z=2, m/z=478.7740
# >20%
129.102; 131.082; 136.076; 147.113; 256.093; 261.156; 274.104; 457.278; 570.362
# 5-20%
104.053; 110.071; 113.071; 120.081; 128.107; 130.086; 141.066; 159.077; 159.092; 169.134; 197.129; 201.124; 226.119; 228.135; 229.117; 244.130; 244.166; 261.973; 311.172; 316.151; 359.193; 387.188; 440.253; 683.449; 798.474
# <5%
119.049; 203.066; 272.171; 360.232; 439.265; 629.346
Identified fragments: y4 at 457.28; y2 at 261.16; b3 at 274.10; y5 at 570.36; a2 at 131.08; b3-H2O at 256.09; y1-H2O at 129.10; y1 at 147.11; b2 at 159.08; int. DI-CO at 201.12; y1-NH3 at 130.09; int. PVN at 311.17; a4 at 359.19; y7 at 798.47; b2-H2O at 141.07; int. PV at 197.13; b4 at 387.19; int. PV-CO at 169.13; int. DI at 229.12; y2-NH3 at 244.13; int. SDI at 316.15; y4-NH3 at 440.25; y6 at 683.45; y4-H2O at 439.27; int. SD at 203.07
Candidate: ASDIIPVNK (0.99)
Formula: C42H73N11O14; Theoretical neutral mass: 955.5338 Da; Precursor mass error: -0.4 ppm; Intensity explained: 74%; Backbone bonds with an ion: 6 of 8; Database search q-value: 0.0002

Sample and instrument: Organism of origin: Bombyx mori. Recorded for this sample: material: whole animal; time: egg, freshly laid (white); stage: egg. Proteins were cut into peptides with trypsin. Instrument: Orbitrap Exploris 480, HCD.